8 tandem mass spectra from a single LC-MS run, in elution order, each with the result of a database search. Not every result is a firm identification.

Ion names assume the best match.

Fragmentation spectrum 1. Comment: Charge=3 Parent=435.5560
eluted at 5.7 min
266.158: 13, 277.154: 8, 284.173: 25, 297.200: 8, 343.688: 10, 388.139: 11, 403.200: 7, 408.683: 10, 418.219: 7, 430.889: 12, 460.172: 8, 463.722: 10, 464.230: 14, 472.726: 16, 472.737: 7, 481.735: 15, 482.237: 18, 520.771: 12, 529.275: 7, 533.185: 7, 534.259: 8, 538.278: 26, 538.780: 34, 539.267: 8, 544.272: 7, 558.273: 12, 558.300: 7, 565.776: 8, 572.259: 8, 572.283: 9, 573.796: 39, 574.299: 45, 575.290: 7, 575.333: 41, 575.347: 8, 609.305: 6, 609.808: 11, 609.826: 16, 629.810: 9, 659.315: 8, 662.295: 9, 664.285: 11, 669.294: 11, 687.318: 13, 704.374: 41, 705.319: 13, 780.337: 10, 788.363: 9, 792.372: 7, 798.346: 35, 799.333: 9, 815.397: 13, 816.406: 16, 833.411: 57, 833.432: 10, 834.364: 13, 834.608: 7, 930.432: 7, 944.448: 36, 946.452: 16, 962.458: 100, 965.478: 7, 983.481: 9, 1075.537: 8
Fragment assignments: {"y2 +HK": 284.173, "y4 +YK": 575.333, "y5 +E": 704.374, "y6 +E": 833.411, "y7 +E": 962.458, "y7++": 481.735, "y8 +I": 1075.537, "y8++": 538.278, "y9++ +A": 573.796, "y10++ +A": 609.305, "y4-NH3": 558.300, "y5-H2O++": 343.688, "y6-H2O": 815.397, "y7-H2O": 944.448, "y7-H2O++": 472.726, "y8-H2O++": 529.275, "EEE internal": 388.139, "EYKH internal": 558.273, "y7++ M+1": 482.237, "y8++ M+1": 538.780, "y9++ M+1": 574.299}
Peptide matches:
#1 SAAIEEEYKHK, 0.99
Calculated mass: 1303.6408 Da; Precursor error: +4.1 ppm; Cleavages seen: 8 of 10

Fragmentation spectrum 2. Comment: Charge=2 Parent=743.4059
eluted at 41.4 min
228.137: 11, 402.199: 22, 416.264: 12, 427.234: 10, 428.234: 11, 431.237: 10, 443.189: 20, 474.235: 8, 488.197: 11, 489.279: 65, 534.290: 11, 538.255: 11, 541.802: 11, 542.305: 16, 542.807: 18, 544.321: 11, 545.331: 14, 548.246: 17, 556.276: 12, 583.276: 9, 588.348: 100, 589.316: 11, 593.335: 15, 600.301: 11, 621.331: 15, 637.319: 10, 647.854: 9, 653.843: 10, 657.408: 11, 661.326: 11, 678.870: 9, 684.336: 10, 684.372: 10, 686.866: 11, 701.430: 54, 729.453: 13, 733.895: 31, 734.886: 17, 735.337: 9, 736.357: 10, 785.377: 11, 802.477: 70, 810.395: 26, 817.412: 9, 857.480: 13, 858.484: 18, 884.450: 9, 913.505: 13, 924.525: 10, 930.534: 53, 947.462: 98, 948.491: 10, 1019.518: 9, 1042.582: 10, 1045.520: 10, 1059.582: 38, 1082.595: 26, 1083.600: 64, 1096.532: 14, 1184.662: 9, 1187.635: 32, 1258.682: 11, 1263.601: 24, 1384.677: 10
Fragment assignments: {"y4": 489.279, "y5 +V": 588.348, "y6 +I": 701.430, "y7 +T": 802.477, "y8 +Q": 930.534, "y9 +E": 1059.582, "y10 +Q": 1187.635, "y11 +A": 1258.682, "y12++ +N": 686.866, "b2 +IN": 228.137, "b4 +AQ": 427.234, "b5 +E": 556.276, "b6 +Q": 684.336, "b7 +T": 785.377, "y8-NH3": 913.505, "y11-NH3++": 621.331, "b5-H2O": 538.255, "precursor-NH3++": 734.886, "NAQE internal": 443.189}
Peptide matches:
#1 INAQEQTIVSLNR, 0.99
Calculated mass: 1484.7947 Da; Precursor error: +1.7 ppm; Cleavages seen: 9 of 12
Further peaks fit a co-eluting peptide: TAQTPQEAIQQLR [z=2] - b4 402.199, y3 416.264, y4 544.321, y5 657.408, y9 1082.595

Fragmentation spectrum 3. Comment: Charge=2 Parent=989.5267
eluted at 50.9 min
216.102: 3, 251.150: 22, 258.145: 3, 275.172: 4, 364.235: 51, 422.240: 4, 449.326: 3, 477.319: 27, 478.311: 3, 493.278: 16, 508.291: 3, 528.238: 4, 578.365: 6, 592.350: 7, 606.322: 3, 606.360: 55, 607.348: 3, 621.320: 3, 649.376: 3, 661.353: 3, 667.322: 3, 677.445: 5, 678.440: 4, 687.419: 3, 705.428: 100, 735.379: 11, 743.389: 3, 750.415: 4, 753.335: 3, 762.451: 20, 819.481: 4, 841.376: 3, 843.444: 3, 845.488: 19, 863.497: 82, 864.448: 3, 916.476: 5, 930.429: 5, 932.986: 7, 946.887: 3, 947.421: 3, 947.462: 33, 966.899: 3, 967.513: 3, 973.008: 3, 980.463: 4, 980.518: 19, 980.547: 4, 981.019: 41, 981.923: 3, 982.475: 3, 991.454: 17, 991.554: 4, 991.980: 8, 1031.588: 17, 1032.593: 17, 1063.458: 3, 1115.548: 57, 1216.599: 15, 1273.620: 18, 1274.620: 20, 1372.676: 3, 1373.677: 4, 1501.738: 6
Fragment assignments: {"y2 +QK": 275.172, "y3 +F": 422.240, "y4 +A": 493.278, "y6 +NQ": 735.379, "y8 +PD": 947.462, "y10 +PA": 1115.548, "y11 +T": 1216.599, "y12 +G": 1273.620, "y13 +V": 1372.676, "y14 +E": 1501.738, "y16++ +II": 864.448, "y17++ +H": 932.986, "b2 +LH": 251.150, "b3 +I": 364.235, "b4 +I": 477.319, "b5 +E": 606.360, "b6 +V": 705.428, "b7 +G": 762.451, "b8 +T": 863.497, "b10 +PA": 1031.588, "b14++": 743.389, "b17++ +AFQ": 916.476, "y2-NH3": 258.145, "y8-NH3": 930.429, "b6-H2O": 687.419, "b8-H2O": 845.488, "b16-H2O++": 843.444, "a4": 449.326, "a5": 578.365, "precursor-H2O++": 980.518, "precursor-NH3++": 981.019, "b10 M+1": 1032.593, "y12 M+1": 1274.620, "y13 M+1": 1373.677}
Peptide matches:
#1 LHIIEVGTPAPDNQAFQK, 0.65
#2 LHILEVGTPAPDNQAFQK, 0.35

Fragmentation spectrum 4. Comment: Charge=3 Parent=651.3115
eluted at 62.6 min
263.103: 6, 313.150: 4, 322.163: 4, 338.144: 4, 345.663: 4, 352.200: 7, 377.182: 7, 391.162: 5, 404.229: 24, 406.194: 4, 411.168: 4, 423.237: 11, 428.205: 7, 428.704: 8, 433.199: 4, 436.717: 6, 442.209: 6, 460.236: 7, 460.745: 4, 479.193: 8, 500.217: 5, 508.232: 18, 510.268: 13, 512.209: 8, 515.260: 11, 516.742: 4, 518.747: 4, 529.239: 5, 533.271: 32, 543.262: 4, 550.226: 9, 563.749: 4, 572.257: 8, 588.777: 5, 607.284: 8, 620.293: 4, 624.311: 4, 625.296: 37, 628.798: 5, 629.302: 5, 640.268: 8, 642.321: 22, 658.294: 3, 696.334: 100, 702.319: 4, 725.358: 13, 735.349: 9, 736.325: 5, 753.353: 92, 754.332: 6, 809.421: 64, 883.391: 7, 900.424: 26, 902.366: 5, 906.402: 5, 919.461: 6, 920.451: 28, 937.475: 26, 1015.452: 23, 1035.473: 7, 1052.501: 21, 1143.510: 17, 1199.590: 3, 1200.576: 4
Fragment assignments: {"y3 +WAK": 404.229, "y4 +E": 533.271, "y5 +Y": 696.334, "y6 +L": 809.421, "y7 +Q": 937.475, "y8 +D": 1052.501, "y9 +F": 1199.590, "b3 +ITH": 352.200, "b4 +A": 423.237, "b5 +S": 510.268, "b6 +D": 625.296, "b6++": 313.150, "b7 +Q": 753.353, "b7++": 377.182, "b8 +F": 900.424, "b9 +D": 1015.452, "b9++": 508.232, "b10 +Q": 1143.510, "b10++": 572.257, "b11++ +L": 628.798, "y4-H2O": 515.260, "y7-H2O": 919.461, "y7-NH3": 920.451, "y7-H2O++": 460.236, "y8-NH3": 1035.473, "b6-H2O": 607.284, "b7-H2O": 735.349, "b7-NH3": 736.325, "b8-NH3": 883.391, "b8-NH3++": 442.209, "b10-NH3++": 563.749, "b11-NH3++": 620.293, "a7": 725.358, "FD internal": 263.103, "DQF internal": 391.162, "YEW internal": 479.193, "b11++ M+1": 629.302}
Peptide matches:
#1 ITHASDQFDQLYEWAK, 0.99
Calculated mass: 1950.9112 Da; Precursor error: +0.8 ppm; Cleavages seen: 11 of 15

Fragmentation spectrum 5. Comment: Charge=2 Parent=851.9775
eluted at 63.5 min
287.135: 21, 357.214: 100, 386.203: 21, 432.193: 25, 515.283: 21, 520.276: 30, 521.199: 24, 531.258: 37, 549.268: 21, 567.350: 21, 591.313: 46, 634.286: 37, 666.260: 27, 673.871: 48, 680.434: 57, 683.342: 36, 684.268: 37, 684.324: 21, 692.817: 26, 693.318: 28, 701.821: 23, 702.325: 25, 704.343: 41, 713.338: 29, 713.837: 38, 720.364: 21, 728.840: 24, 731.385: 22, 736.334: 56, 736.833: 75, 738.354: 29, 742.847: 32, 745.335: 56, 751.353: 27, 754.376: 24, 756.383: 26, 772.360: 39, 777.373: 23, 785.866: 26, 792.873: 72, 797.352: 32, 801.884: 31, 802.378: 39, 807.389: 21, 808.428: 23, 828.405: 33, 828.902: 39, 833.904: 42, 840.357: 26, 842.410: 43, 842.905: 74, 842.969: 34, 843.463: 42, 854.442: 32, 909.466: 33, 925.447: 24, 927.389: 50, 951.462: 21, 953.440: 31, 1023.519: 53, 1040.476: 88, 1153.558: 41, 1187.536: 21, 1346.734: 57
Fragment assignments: {"y8": 808.428, "y9 +T": 909.466, "y10 +N": 1023.519, "y13 +PLI": 1346.734, "y13++": 673.871, "y14++ +D": 731.385, "b3 +KLD": 357.214, "b5 +PL": 567.350, "b6 +I": 680.434, "y7-NH3": 720.364, "b11-NH3++": 591.313, "precursor-H2O++": 842.969, "precursor-NH3++": 843.463, "NTA internal": 287.135}
Peptide matches:
#1 KLDPLINTAMTTLGSK, 0.90
Calculated mass: 1701.9335 Da; Precursor error: +4.1 ppm; Cleavages seen: 6 of 15

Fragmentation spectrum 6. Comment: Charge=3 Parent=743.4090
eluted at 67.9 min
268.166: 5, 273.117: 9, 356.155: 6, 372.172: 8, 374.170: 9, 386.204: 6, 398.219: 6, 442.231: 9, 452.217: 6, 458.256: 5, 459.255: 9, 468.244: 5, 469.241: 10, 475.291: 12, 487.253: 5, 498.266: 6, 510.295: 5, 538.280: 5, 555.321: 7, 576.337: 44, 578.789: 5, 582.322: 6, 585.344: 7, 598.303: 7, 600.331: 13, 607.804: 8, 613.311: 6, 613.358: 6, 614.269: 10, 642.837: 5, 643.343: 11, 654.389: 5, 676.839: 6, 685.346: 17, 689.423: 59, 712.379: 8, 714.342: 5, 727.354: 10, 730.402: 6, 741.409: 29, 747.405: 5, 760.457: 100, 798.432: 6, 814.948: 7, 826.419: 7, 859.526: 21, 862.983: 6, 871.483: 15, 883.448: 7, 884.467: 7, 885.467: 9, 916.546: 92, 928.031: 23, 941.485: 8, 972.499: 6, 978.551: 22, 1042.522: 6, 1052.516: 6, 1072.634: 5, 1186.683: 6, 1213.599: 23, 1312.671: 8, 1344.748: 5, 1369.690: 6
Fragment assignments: {"y4": 475.291, "y5 +T": 576.337, "y6 +L": 689.423, "y7 +A": 760.457, "y8 +V": 859.526, "y9 +G": 916.546, "y11 +GV": 1072.634, "y13 +GG": 1186.683, "y15 +SA": 1344.748, "y16++ +H": 741.409, "y17++ +F": 814.948, "y18++ +L": 871.483, "y19++ +L": 928.031, "y20++ +T": 978.551, "b3 +SGQ": 273.117, "b4 +T": 374.170, "b5 +L": 487.253, "b6 +L": 600.331, "b7 +F": 747.405, "b8 +H": 884.467, "b10 +SA": 1042.522, "b12++ +GG": 578.789, "b13 +G": 1213.599, "b14 +V": 1312.671, "b15 +G": 1369.690, "b15++": 685.346, "b20++": 941.485, "y4-NH3": 458.256, "y18-NH3++": 862.983, "b4-H2O": 356.155, "b5-H2O": 469.241, "b6-H2O": 582.322, "b13-H2O++": 598.303, "b15-NH3++": 676.839, "a5": 459.255, "LFH internal": 398.219}
Peptide matches:
#1 SGQTLLFHSAGGGVGVALTQLSK, 0.99
Calculated mass: 2227.1961 Da; Precursor error: +4.1 ppm; Cleavages seen: 16 of 22

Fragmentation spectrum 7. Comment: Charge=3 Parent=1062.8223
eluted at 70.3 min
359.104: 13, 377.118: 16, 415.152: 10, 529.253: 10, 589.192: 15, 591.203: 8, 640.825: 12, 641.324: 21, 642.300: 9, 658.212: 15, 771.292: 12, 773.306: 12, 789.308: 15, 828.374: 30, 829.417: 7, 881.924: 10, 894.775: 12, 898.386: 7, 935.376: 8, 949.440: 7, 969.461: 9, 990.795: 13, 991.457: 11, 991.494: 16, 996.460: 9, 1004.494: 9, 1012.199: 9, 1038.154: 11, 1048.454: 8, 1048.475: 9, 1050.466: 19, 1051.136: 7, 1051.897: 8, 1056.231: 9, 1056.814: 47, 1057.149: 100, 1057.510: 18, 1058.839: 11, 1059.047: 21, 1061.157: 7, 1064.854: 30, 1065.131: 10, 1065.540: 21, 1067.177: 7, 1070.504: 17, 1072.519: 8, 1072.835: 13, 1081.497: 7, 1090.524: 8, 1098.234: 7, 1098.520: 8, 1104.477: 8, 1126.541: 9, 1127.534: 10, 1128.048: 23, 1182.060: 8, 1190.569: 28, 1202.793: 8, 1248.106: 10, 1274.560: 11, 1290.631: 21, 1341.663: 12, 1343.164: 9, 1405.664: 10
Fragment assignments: {"y5": 642.300, "y6 +W": 828.374, "y10++": 640.825, "y16++": 996.460, "y18++ +LF": 1126.541, "y19++ +Q": 1190.569, "y21++ +SI": 1290.631, "y23++ +ET": 1405.664, "y24+++ +C(cam)": 990.795, "b3 +ESC(cam)": 377.118, "b8": 935.376, "b9 +L": 1048.454, "y19-NH3++": 1182.060, "b3-H2O": 359.104, "b5-H2O": 589.192, "b7-H2O": 789.308, "precursor-H2O+++": 1056.814, "precursor-NH3+++": 1057.149}
Peptide matches:
#1 ESC(cam)ETSIQLFETTHENPELIWNDHTR, 0.90
Calculated mass: 3185.4360 Da; Precursor error: +2.8 ppm; Cleavages seen: 10 of 25

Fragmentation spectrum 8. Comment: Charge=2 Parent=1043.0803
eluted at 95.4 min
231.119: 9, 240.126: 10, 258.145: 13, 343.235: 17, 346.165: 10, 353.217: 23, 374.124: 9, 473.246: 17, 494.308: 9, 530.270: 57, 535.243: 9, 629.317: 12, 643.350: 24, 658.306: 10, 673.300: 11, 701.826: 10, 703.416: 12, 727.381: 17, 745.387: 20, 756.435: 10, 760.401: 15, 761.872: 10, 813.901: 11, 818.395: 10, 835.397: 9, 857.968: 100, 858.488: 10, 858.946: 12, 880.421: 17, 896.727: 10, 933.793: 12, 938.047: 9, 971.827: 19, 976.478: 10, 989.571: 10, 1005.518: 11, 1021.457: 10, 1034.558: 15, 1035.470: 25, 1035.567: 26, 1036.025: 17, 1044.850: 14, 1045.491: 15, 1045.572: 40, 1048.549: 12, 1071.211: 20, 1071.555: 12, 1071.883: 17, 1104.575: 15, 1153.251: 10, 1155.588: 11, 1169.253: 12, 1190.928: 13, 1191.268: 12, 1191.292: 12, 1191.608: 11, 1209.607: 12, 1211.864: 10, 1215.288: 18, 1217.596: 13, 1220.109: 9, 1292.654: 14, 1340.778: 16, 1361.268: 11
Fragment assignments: {"y4": 473.246, "y5 +G": 530.270, "y6 +L": 643.350, "y7 +L": 756.435, "y12": 1340.778, "y15++ +PNY": 857.968, "b3 +GVT": 258.145, "b7": 745.387, "b4-H2O": 353.217, "b7-H2O": 727.381, "precursor-NH3++": 1034.558}
Peptide matches:
#1 GVTIPNYPNLFLLLGPNSR, 0.90
Calculated mass: 2084.1419 Da; Precursor error: +2.0 ppm; Cleavages seen: 7 of 18

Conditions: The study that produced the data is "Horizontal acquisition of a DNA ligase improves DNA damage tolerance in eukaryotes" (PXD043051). organism=Adineta vaga. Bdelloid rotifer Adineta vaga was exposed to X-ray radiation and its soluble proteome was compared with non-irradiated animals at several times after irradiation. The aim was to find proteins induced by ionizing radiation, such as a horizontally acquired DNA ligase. Experimental condition: material: whole animal soluble protein extract. Proteolysis: trypsin. The spectra were recorded on timsTOF Pro.